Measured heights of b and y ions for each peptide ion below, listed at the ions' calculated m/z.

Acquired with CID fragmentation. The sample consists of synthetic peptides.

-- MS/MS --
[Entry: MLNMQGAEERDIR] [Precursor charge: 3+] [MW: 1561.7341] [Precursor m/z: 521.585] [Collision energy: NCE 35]
- 659.812/100 [y11^2+]
- 716.354/23 [y12^2+]
- 288.203/20 [y2]
- 638.276/18 [b11^2+]
- 602.791/9 [y10^2+]
- 473.241/9 [y8^2+]
- 245.132/8 [b2]
- 537.270/4 [y9^2+]
- 359.175/4 [b3]
- 490.215/3 [b4]
- 618.274/2 [b5]
- 344.690/2 [y5^2+]
- 175.119/1 [y1]
- 409.212/1 [y6^2+]
- 444.730/1 [y7^2+]
- 688.374/1 [y5]
- 280.169/1 [y4^2+]
- 403.230/1 [y3]
- 875.375/1 [b8]
- 746.332/1 [b7]
- 559.331/1 [y4]
- 694.818/1 [b12^2+]
- 580.763/1 [b10^2+]
- 945.475/1 [y8]
- 817.416/1 [y6]
- 202.119/1 [y3^2+]
- 888.453/1 [y7]

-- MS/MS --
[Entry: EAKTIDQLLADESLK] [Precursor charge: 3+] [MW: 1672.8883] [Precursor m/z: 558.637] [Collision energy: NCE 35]
- 662.336/100 [y6]
- 775.420/53 [y7]
- 591.298/30 [y5]
- 506.787/21 [b9^2+]
- 450.245/17 [b8^2+]
- 899.483/11 [b8]
- 444.755/9 [y8^2+]
- 542.306/6 [b10^2+]
- 888.504/6 [y8]
- 543.314/5 [b5]
- 664.341/5 [b12^2+]
- 786.399/5 [b7]
- 476.271/4 [y4]
- 764.399/3 [b14^2+]
- 331.671/3 [y6^2+]
- 347.229/2 [y3]
- 329.182/2 [b3]
- 329.674/2 [b6^2+]
- 737.412/2 [y13^2+]
- 393.703/2 [b7^2+]
- 658.341/2 [b6]
- 260.197/1 [y2]
- 599.819/1 [b11^2+]
- 707.857/1 [b13^2+]
- 215.618/1 [b4^2+]
- 622.840/1 [y11^2+]
- 673.364/1 [y12^2+]
- 566.298/1 [y10^2+]
- 430.230/1 [b4]
- 201.087/1 [b2]
- 1012.567/1 [b9]
- 296.153/1 [y5^2+]
- 272.160/1 [b5^2+]
- 1016.562/1 [y9]
- 1083.604/1 [b10]
- 1131.589/1 [y10]
- 1244.673/1 [y11]
- 238.639/1 [y4^2+]
- 1414.706/1 [b13]
- 174.118/1 [y3^2+]
- 165.095/1 [b3^2+]

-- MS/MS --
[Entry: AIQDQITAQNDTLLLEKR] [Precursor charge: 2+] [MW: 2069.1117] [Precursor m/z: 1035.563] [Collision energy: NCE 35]
- 1401.770/100 [y12]
- 872.556/63 [y7]
- 1300.722/48 [y11]
- 1229.685/44 [y10]
- 1101.626/41 [y9]
- 658.425/25 [y5]
- 1514.854/22 [y13]
- 987.583/19 [y8]
- 545.341/17 [y4]
- 669.357/15 [b6]
- 432.257/14 [y3]
- 771.509/13 [y6]
- 943.503/13 [y16^2+]
- 770.404/12 [b7]
- 1198.570/12 [b11]
- 841.441/11 [b8]
- 969.500/10 [b9]
- 556.273/9 [b5]
- 1767.912/6 [b16]
- 303.214/6 [y2]
- 1412.702/6 [b13]
- 701.388/6 [y12^2+]
- 1083.543/5 [b10]
- 1000.045/5 [y17^2+]
- 1757.939/5 [y15]
- 428.214/5 [b4]
- 1525.786/5 [b14]
- 948.507/4 [b17^2+]
- 1638.870/4 [b15]
- 1896.007/3 [b17]
- 1642.912/3 [y14]
- 757.930/2 [y13^2+]
- 551.317/2 [y9^2+]
- 1299.618/2 [b12]
- 313.187/1 [b3]
- 615.346/1 [y10^2+]
- 1885.998/1 [y16]

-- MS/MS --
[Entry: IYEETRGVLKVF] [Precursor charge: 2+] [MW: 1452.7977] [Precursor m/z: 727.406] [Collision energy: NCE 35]
- 644.867/100 [b11^2+]
- 636.288/38 [b5]
- 1061.563/34 [b9]
- 948.479/19 [b8]
- 1189.658/11 [b10]
- 595.332/7 [b10^2+]
- 670.864/5 [y11^2+]
- 919.572/4 [y8]
- 393.250/4 [y3]
- 506.334/3 [y4]
- 1177.658/3 [y10]
- 792.389/3 [b6]
- 277.155/3 [b2]
- 265.155/3 [y2]
- 589.332/3 [y10^2+]
- 1048.615/2 [y9]
- 662.424/2 [y6]
- 460.290/2 [y8^2+]
- 406.197/1 [b3]
- 524.811/1 [y9^2+]
- 531.285/1 [b9^2+]
- 849.410/1 [b7]
- 818.525/1 [y7]
- 535.240/1 [b4]
- 474.743/1 [b8^2+]
- 1340.721/1 [y11]
- 1288.726/1 [b11]
- 605.402/1 [y5]
- 425.209/1 [b7^2+]
- 409.766/1 [y7^2+]

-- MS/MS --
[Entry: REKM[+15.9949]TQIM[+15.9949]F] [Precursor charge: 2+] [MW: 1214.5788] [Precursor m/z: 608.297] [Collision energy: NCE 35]
- 903.472/100 [b7]
- 525.757/62 [b8^2+]
- 313.122/60 [y2]
- 790.388/56 [b6]
- 426.206/46 [y3]
- 452.239/33 [b7^2+]
- 414.246/27 [b3]
- 554.264/19 [y4]
- 561.281/17 [b4]
- 802.347/14 [y6]
- 286.151/11 [b2]
- 662.329/11 [b5]
- 930.442/5 [y7]
- 655.312/3 [y5]
- 530.246/3 [y8^2+]
- 1050.507/1 [b8]
- 281.144/1 [b4^2+]
- 1059.485/1 [y8]

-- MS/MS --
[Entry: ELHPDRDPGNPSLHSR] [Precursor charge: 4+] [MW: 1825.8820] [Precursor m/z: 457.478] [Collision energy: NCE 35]
- 483.239/100 [y13^3+]
- 399.210/24 [y3]
- 348.693/19 [y6^2+]
- 512.294/15 [y4]
- 528.926/15 [y14^3+]
- 696.379/9 [y6]
- 450.888/7 [y12^3+]
- 380.193/7 [b3]
- 200.109/7 [y3^2+]
- 200.447/7 [y5^3+]
- 262.151/6 [y2]
- 439.206/6 [b12^3+]
- 566.263/5 [b10^2+]
- 566.620/5 [y15^3+]
- 412.546/5 [y11^3+]
- 599.326/3 [y5]
- 432.204/3 [b7^2+]
- 658.305/3 [b12^2+]
- 256.651/2 [y4^2+]
- 434.225/2 [y8^2+]
- 322.170/2 [y9^3+]
- 614.789/2 [b11^2+]
- 405.714/2 [y7^2+]
- 724.355/1 [y13^2+]
- 175.119/1 [y1]
- 540.265/1 [y10^2+]
- 748.374/1 [b6]
- 339.830/1 [b9^3+]
- 374.690/1 [b6^2+]
- 551.597/1 [b15^3+]
- 410.195/1 [b11^3+]
- 509.241/1 [b9^2+]
- 592.273/1 [b5]
- 675.829/1 [y12^2+]
- 243.134/1 [b2]
- 714.847/1 [b13^2+]
- 360.512/1 [y10^3+]
- 300.167/1 [y5^2+]
- 618.316/1 [y11^2+]
- 377.844/1 [b10^3+]
- 239.126/1 [b4^2+]
- 171.436/1 [y4^3+]
- 288.472/1 [b7^3+]
- 867.443/1 [y8]
- 810.422/1 [y7]
- 480.730/1 [b8^2+]
- 296.640/1 [b5^2+]
- 826.892/1 [b15^2+]
- 863.401/1 [b7]
- 190.600/1 [b3^2+]
- 1131.518/1 [b10]
- 250.129/1 [b6^3+]

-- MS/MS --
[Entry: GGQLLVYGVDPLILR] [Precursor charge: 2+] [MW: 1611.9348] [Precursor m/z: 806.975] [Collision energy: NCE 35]
- 882.541/100 [y8]
- 1045.604/92 [y9]
- 726.451/59 [y6]
- 731.409/50 [b7]
- 887.499/47 [b9]
- 611.424/37 [y5]
- 568.345/36 [b6]
- 1144.672/35 [y10]
- 825.519/25 [y7]
- 1002.525/17 [b10]
- 788.430/17 [b8]
- 469.277/13 [b5]
- 1325.746/12 [b13]
- 1257.757/7 [y11]
- 523.306/7 [y9^2+]
- 288.203/6 [y2]
- 1438.830/4 [b14]
- 1212.662/4 [b12]
- 401.287/3 [y3]
- 356.193/3 [b4]
- 778.464/3 [y14^2+]
- 629.382/2 [y11^2+]
- 749.953/2 [y13^2+]
- 514.371/1 [y4]
- 243.109/1 [b3]
- 1370.841/1 [y12]
- 1099.578/1 [b11]
- 572.840/1 [y10^2+]
- 413.263/1 [y7^2+]

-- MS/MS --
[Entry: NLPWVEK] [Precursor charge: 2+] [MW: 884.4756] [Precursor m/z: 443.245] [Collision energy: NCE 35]
- 658.356/100 [y5]
- 228.134/30 [b2]
- 329.682/3 [y5^2+]
- 739.377/1 [b6]
- 386.224/1 [y6^2+]
- 147.113/1 [y1]
- 276.155/1 [y2]
- 610.335/1 [b5]
- 561.303/1 [y4]
- 325.187/1 [b3]
- 375.224/1 [y3]
- 771.440/1 [y6]
- 511.266/1 [b4]
- 281.155/1 [y4^2+]

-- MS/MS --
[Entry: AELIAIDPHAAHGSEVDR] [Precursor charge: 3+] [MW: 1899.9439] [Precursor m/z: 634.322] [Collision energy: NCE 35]
- 737.855/100 [y14^2+]
- 794.397/74 [y15^2+]
- 588.281/70 [y11^2+]
- 702.337/47 [y13^2+]
- 850.939/37 [y16^2+]
- 314.171/23 [b3]
- 645.795/16 [y12^2+]
- 498.292/13 [b5]
- 611.376/10 [b6]
- 427.255/10 [b4]
- 201.087/8 [b2]
- 539.755/6 [y10^2+]
- 726.403/6 [b7]
- 863.923/2 [b17^2+]
- 662.310/2 [y6]
- 620.328/2 [b12^2+]
- 605.289/2 [y5]
- 471.225/2 [y9^2+]
- 870.406/2 [y8]
- 400.188/2 [y7^2+]
- 799.369/1 [y7]
- 1175.555/1 [y11]
- 941.444/1 [y9]
- 389.214/1 [y3]
- 518.257/1 [y4]
- 806.410/1 [b16^2+]
- 692.354/1 [b14^2+]
- 290.146/1 [y2]
- 480.761/1 [b9^2+]
- 960.515/1 [b9]
- 516.280/1 [b10^2+]
- 823.456/1 [b8]
- 1031.552/1 [b10]
- 1102.589/1 [b11]
- 915.461/1 [y17^2+]
- 331.659/1 [y6^2+]
- 648.838/1 [b13^2+]
- 195.111/1 [y3^2+]
- 1290.582/1 [y12]
- 1078.502/1 [y10]
- 303.148/1 [y5^2+]
- 1239.648/1 [b12]

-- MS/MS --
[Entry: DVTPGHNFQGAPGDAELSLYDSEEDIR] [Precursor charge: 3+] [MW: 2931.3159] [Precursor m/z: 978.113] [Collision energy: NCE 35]
- 904.913/100 [y16^2+]
- 1026.438/95 [y8]
- 1124.512/65 [b11]
- 953.950/56 [b19^2+]
- 863.374/40 [y7]
- 1226.554/37 [y10]
- 853.892/36 [b17^2+]
- 897.408/28 [b18^2+]
- 1379.609/28 [b26^2+]
- 968.942/23 [y18^2+]
- 1139.521/22 [y9]
- 1035.482/21 [b20^2+]
- 1323.067/19 [b25^2+]
- 748.347/17 [y6]
- 1092.995/16 [b21^2+]
- 1339.638/13 [y11]
- 797.350/12 [b16^2+]
- 1265.554/12 [b24^2+]
- 1309.094/11 [y24^2+]
- 1136.511/10 [b22^2+]
- 940.431/9 [y17^2+]
- 1201.033/9 [b23^2+]
- 661.315/8 [y5]
- 996.453/8 [b9]
- 532.273/6 [y4]
- 470.225/6 [b5]
- 1359.618/6 [y25^2+]
- 1393.613/5 [b14]
- 732.829/4 [b15^2+]
- 697.310/4 [b14^2+]
- 1278.586/4 [b13]
- 868.395/4 [b8]
- 639.797/4 [b13^2+]
- 1539.717/4 [y13]
- 1808.818/4 [y16]
- 1032.971/4 [y19^2+]
- 1053.475/3 [b10]
- 1468.680/3 [y12]
- 288.203/3 [y2]
- 1260.567/3 [y23^2+]
- 670.322/3 [y11^2+]
- 403.230/2 [y3]
- 513.722/2 [y8^2+]
- 770.362/2 [y13^2+]
- 1593.693/2 [b16]
- 1106.506/2 [y20^2+]
- 721.326/2 [b7]
- 562.760/2 [b11^2+]
- 1464.650/2 [b15]
- 570.264/2 [y9^2+]
- 1706.777/2 [b17]
- 316.150/1 [b3]
- 1163.527/1 [y21^2+]
- 611.286/1 [b12^2+]
- 856.386/1 [y15^2+]
- 413.203/1 [b4]
- 434.701/1 [b8^2+]
- 607.283/1 [b6]
- 1906.893/1 [b19]
- 1711.766/1 [y15]
- 1654.744/1 [y14]
- 432.191/1 [y7^2+]
- 527.241/1 [b10^2+]
- 331.161/1 [y5^2+]